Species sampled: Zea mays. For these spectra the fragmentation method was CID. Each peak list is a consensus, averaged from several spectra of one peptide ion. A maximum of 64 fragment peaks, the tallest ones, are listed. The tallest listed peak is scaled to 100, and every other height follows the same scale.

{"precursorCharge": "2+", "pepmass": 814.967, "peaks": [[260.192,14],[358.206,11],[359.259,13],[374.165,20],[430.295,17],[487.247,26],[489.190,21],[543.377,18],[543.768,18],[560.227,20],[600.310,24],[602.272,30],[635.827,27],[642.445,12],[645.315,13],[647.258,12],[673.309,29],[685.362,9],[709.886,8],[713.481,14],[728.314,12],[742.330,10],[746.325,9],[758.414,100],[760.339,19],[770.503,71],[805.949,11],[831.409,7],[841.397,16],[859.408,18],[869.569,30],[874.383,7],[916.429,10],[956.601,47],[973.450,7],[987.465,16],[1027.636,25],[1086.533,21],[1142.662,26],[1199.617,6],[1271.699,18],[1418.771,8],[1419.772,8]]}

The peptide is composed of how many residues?
A total of 16 residues.

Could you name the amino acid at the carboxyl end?
K, lysine.

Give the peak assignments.
y2+ +IK (260.192) | y3+ +V (359.259) | y4+ +A (430.295) | y5+ +L (543.377) | y6+ +V (642.445) | y7+ +A (713.481) | y8+ +G (770.503) | y9+ +V (869.569) | y10+ +S (956.601) | y11+ +A (1027.636) | y12+ +D (1142.662) | y13+ +E (1271.699) | y14+ +F (1418.771) | y14++ (709.886) | y15++ +P (758.414) | b3+ +LPF (358.206) | b4+ +E (487.247) | b5+ +D (602.272) | b6+ +A (673.309) | b7+ +S (760.339) | b8+ +V (859.408) | b9+ +G (916.429) | b10+ +A (987.465) | b11+ +V (1086.533) | b12+ +L (1199.617) | b7-H2O+ (742.330) | b8-H2O+ (841.397) | a6+ (645.315) | a8+ (831.409) | prec-H2O++ (805.949) | internal PFE (374.165) | internal PFED (489.190) | internal PFEDA (560.227) | internal PFEDAS (647.258) | y14+ isotope (1419.772)

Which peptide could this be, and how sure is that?
LPFEDASVGAVLAVIK (99%)